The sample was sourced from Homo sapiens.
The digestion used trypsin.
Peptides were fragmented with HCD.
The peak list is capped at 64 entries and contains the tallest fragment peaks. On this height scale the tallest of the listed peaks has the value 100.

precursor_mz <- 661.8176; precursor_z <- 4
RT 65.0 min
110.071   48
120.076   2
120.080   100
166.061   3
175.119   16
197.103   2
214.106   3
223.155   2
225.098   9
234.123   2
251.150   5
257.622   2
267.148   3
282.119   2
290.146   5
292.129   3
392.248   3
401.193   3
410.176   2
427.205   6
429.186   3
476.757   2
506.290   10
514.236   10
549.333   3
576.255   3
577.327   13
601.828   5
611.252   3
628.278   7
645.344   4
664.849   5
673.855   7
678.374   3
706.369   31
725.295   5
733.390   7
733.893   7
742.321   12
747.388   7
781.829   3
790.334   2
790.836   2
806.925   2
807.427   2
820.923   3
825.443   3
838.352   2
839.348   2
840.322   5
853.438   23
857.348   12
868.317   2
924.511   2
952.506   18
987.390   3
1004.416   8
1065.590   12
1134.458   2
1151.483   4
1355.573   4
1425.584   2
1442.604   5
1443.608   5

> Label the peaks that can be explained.
175.12 -> y1 +R, 290.15 -> y2 +D, 427.21 -> y3 +H, 214.11 -> y3++, 514.24 -> y4 +S, 257.62 -> y4++, 628.28 -> y5 +N, 742.32 -> y6 +N, 857.35 -> y7 +D, 1004.42 -> y8 +F, 1151.48 -> y9 +F, 1355.57 -> y11 +GF, 1442.60 -> y12 +S, 790.33 -> y13++ +H, 392.25 -> b1 +[+304.2071]-S, 506.29 -> b2 +N, 577.33 -> b3 +A, 706.37 -> b4 +E, 853.44 -> b5 +F, 952.51 -> b6 +V, 1065.59 -> b7 +I, 601.83 -> b8++ +H, 645.34 -> b9++ +S, 673.86 -> b10++ +G, 747.39 -> b11++ +F, 820.92 -> b12++ +F, 410.18 -> y3-NH3, 611.25 -> y5-NH3, 725.30 -> y6-NH3, 840.32 -> y7-NH3, 987.39 -> y8-NH3, 1134.46 -> y9-NH3, 1425.58 -> y12-NH3, 781.83 -> y13-NH3++, 664.85 -> b10-H2O++, 549.33 -> a3, 678.37 -> a4, 825.44 -> a5, 924.51 -> a6, 197.10 -> internal HS-CO, 223.16 -> internal IH-CO, 225.10 -> internal HS, 251.15 -> internal IH, 282.12 -> internal HSG, 292.13 -> internal SGF, 429.19 -> internal HSGF, 110.07 -> H immonium, 120.08 -> F immonium, 790.84 -> y13++ 13C, 1443.61 -> y12 13C

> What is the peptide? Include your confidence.
[+304.2071]-SNAEFVIHSGFFFDNNSHDR, 99%